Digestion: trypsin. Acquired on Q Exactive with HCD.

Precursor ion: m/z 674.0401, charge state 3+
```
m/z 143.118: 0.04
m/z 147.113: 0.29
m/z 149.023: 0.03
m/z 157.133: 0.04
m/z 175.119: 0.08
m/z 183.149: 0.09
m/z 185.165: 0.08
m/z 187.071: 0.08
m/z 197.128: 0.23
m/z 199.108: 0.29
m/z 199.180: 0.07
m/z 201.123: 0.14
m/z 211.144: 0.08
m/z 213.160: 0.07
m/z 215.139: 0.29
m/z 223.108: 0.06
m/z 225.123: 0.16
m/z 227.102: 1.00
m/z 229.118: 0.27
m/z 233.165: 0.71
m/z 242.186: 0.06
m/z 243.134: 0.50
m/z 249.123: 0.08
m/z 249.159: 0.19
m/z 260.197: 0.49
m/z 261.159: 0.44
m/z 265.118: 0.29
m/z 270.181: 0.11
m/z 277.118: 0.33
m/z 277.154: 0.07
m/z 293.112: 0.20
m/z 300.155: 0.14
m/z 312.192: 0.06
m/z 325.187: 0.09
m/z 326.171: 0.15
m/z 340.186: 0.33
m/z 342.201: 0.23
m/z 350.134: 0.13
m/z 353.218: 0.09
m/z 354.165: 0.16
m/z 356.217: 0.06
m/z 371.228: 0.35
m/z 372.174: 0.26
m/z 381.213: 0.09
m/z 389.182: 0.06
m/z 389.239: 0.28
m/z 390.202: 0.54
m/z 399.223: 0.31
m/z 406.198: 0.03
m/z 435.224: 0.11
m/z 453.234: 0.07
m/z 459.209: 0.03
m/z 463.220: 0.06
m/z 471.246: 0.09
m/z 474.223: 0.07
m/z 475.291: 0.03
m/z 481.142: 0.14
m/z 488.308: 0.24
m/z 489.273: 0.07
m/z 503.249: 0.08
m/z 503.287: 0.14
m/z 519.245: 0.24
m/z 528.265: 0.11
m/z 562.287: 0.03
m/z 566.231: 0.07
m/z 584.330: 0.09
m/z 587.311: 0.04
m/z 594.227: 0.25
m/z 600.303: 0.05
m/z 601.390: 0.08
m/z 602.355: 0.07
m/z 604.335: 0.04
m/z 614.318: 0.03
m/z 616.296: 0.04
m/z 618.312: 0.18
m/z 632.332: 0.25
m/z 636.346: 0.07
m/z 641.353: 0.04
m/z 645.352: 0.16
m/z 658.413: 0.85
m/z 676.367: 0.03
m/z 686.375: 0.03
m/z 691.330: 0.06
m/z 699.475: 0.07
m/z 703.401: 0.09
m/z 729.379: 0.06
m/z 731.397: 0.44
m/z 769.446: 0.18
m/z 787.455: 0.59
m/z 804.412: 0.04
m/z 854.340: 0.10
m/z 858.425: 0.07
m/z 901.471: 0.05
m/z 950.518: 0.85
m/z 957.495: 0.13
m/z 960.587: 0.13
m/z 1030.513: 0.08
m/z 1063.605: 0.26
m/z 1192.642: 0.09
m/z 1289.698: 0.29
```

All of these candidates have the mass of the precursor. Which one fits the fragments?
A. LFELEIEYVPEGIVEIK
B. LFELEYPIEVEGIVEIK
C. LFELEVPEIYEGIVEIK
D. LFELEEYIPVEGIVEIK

C: LFELEVPEIYEGIVEIK. Matched ions (b and y): 11 for A, 11 for B, 18 for C and 11 for D.

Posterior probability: 90%
Explained peaks:
147.11 → y1
260.20 → y2
389.24 → y3
488.31 → y4
601.39 → y5
658.41 → y6
787.46 → y7
950.52 → y8
1063.61 → y9
1192.64 → y10
1289.70 → y11
645.35 → y11 2+
261.16 → b2
390.20 → b3
503.29 → b4
632.33 → b5
731.40 → b6
957.50 → b8
242.19 → y2-H2O
371.23 → y3-H2O
769.45 → y7-H2O
636.35 → y11-H2O 2+
686.38 → y12-NH3 2+
614.32 → b5-H2O
233.17 → a2
475.29 → a4
604.34 → a5
703.40 → a6
185.17 → internal-IV-CO
187.07 → internal-EG
197.13 → internal-VP
199.11 → internal-PE-CO
201.12 → internal-EV-CO
213.16 → internal-IV
215.14 → internal-EL-CO
225.12 → internal-EL-H2O
227.10 → internal-PE
229.12 → internal-EV
243.13 → internal-EL
249.12 → internal-FE-CO
249.16 → internal-IY-CO
265.12 → internal-YE-CO
270.18 → internal-GIV
277.12 → internal-FE
277.15 → internal-IY
293.11 → internal-YE
300.16 → internal-EGI
326.17 → internal-EVP
340.19 → internal-PEI
342.20 → internal-LEV
350.13 → internal-YEG
354.17 → internal-ELE-H2O
372.17 → internal-ELE
399.22 → internal-EGIV
406.20 → internal-EIY
463.22 → internal-IYEG
471.25 → internal-ELEV
503.25 → internal-PEIY
519.25 → internal-FELE